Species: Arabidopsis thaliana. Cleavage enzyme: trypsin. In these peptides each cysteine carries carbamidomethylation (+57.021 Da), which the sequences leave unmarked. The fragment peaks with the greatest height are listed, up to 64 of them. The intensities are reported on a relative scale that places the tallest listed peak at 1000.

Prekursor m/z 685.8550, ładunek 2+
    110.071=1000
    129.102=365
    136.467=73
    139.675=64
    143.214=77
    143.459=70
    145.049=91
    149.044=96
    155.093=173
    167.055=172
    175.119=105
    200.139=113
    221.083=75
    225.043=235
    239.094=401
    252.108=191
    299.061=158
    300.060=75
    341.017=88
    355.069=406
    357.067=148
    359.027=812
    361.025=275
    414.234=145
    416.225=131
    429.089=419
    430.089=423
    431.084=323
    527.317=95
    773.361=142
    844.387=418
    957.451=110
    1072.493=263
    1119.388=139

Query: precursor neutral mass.
A neutral mass of 1369.695 Da follows from (m/z − 1.00728) × 2.

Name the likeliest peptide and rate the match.
VAKDIAENNPGSR [99%]

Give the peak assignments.
844.39 y8 | 1072.49 y10 | 414.23 b4 | 773.36 y7 | 416.23 y4 | 175.12 y1 | 527.32 b5